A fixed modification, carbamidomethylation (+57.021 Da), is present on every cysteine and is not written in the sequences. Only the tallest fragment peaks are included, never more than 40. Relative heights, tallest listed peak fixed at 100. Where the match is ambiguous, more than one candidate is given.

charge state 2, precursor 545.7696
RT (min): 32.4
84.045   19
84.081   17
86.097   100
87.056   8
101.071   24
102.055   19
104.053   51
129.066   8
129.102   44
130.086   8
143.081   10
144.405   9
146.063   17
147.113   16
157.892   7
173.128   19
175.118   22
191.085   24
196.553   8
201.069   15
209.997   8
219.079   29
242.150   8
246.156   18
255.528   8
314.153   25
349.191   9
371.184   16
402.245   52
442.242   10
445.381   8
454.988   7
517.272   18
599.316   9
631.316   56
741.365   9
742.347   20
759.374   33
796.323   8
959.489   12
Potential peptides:
#1 MSLQNDGVAR, very strong, 99%
Mods: none; Precursor mass error: +0.9 ppm; Share of listed intensity explained: 69%; Backbone bonds with an ion: 8 of 9; Source protein: Inter-alpha-trypsin inhibitor heavy chain 3b, tandem duplicate 2 (itih3b.2, A0A671YDN4); Protein positions: 418-427; Organism: Sparus aurata; Neutral mass: 1089.525 Da; Order not fixed by the main ion series: G7-V8
Identified fragments: 84.045: imm Q-17; 86.097: imm L/I; 87.056: imm N; 101.071: imm Q; 104.053: imm M; 175.118: y1; 191.085: a2; 201.069: b2-18; 219.079: b2; 242.150: int(LQ); 246.156: y2; 314.153: b3-18; 371.184: y7-18^2; 402.245: y4; 517.272: y5; 631.316: y6; 741.365: y7-18; 742.347: y7-17; 759.374: y7; 959.489: y9

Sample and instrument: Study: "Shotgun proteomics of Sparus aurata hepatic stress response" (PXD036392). Species of origin: Sparus aurata. Enzyme used for proteolysis: trypsin. The mass spectrometer used for acquisition was Q Exactive.